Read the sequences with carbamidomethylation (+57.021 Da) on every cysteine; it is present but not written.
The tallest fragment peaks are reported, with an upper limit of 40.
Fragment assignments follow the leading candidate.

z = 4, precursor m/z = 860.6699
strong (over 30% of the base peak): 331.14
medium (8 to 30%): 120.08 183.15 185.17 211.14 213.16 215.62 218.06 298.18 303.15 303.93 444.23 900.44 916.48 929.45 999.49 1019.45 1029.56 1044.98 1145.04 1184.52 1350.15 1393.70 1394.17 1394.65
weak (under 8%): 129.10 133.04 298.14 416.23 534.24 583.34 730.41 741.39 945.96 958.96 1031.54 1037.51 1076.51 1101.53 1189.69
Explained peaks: y4 534.24; y9 1031.54; y16^2+ 958.96; y18^2+ +GD 1044.98; y19^2+ +L 1101.53; y20^2+ +S 1145.04; y24^2+ 1350.15; y24^3+ 900.44; y25^3+ +S 929.45; y27^3+ +PI 999.49; b2 +CG 218.06; b3 +L 331.14; b4 +L 444.23; b7 +PIS 741.39; y1-H2O 129.10; a1 133.04; a3 303.15; a4 416.23; int. LP-CO 183.15; int. LV-CO 185.17; int. LP 211.14; int. LV 213.16; int. PEA 298.14; int. PIS 298.18
Best hit: CGLLPISPEALSLGDVAYHDYHGILVDEEEK
Match confidence: fairly high
Theoretical neutral mass: 3438.6653 Da
Error: -4.3 ppm
Cleavages seen: 11 of 30
Protein match: Alpha-adducin (Add1, Q9QYC0)
Protein positions: 253-283
Residues the ladder does not order: C1-G2, P5-I6, P8-L11, G14-D15, V16-H22, G23-D27, E28-K31

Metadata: The sample was taken from Mus musculus. The digestion used trypsin. Fragmentation by HCD; spectra measured on Q Exactive HF-X.